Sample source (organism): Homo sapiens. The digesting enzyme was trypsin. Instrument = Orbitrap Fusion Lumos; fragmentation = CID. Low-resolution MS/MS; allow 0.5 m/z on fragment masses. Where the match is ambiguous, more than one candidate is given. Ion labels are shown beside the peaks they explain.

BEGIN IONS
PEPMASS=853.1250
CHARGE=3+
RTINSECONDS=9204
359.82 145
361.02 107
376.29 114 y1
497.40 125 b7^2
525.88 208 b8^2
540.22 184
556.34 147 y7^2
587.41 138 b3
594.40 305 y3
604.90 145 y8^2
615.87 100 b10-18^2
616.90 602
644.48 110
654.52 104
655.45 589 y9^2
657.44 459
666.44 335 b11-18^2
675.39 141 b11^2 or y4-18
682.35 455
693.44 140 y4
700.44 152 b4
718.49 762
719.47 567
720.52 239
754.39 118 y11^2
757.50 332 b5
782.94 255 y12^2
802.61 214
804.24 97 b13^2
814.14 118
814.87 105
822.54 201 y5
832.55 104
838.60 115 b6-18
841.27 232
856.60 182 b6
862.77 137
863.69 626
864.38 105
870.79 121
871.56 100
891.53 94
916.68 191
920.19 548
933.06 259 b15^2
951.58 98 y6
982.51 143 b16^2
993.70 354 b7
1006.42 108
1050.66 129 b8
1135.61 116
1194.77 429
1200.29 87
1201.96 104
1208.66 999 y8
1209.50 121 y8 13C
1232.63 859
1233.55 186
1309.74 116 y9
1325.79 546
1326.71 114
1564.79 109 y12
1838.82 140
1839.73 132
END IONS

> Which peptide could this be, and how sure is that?
#1 (+229.16)-MLLIGVHGPTTPC(+57.02)EEVSMK(+229.16) (0.99)